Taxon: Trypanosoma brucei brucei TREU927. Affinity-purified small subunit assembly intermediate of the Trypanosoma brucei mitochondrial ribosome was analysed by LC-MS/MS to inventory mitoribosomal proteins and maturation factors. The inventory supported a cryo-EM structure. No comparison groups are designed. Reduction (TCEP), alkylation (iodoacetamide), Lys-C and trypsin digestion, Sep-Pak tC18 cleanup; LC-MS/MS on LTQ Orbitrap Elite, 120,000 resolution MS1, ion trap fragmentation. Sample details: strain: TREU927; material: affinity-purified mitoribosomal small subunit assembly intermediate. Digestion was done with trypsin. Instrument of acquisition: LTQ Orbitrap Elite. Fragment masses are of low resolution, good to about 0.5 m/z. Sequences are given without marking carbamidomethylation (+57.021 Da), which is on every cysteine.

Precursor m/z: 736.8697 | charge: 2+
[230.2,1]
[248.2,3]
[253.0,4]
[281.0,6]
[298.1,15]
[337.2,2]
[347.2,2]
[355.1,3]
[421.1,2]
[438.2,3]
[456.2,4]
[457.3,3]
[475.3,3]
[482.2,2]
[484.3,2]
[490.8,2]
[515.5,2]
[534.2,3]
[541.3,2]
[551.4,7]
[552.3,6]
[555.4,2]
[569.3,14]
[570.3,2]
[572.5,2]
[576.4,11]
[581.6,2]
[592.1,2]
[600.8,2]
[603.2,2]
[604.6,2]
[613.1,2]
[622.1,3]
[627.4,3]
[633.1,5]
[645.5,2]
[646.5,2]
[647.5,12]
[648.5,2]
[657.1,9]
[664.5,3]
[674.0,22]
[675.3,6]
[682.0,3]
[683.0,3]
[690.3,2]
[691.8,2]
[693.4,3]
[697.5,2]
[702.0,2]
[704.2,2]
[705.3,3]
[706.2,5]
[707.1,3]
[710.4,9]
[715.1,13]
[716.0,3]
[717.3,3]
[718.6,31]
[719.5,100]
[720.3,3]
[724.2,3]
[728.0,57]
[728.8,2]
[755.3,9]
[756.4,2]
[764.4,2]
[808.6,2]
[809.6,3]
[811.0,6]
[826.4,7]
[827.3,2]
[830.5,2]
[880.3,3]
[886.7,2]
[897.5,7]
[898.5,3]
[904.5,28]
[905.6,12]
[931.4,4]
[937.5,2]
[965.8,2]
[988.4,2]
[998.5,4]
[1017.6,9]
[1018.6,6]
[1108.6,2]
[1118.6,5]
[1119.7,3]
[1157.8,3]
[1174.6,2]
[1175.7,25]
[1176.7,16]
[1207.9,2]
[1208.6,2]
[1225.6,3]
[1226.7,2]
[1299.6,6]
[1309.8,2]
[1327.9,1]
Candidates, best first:
* CHGTLWAATQVTK (99%)
Modifications: only the fixed ones
Elemental formula: C64H101N19O19S
Bond coverage: 11 of 12
Source protein: Uncharacterized protein (Tb11.01.6285, Q381W9)
Taxon: Trypanosoma brucei
Residues whose order the peaks leave open: T12-K13
Peak annotations: 248.2 y2, 298.1 b2, 347.2 y3, 355.1 b3, 438.2 b4-H2O, 456.2 b4, 475.3 y4, 569.3 b5, 570.3 b5 iso1, 576.4 y5, 647.5 y6, 648.5 y6 iso1, 657.1 y12++, 718.6 y7, 728.0 prec-H2O++, 755.3 b6, 756.4 b6 iso1, 826.4 b7, 827.3 b7 iso1, 897.5 b8, 898.5 b8 iso1, 904.5 y8, 905.6 y8 iso1, 998.5 b9, 1017.6 y9, 1018.6 y9 iso1, 1118.6 y10, 1119.7 y10 iso1, 1157.8 y11-H2O, 1175.7 y11, 1176.7 y11 iso1, 1225.6 b11, 1226.7 b11 iso1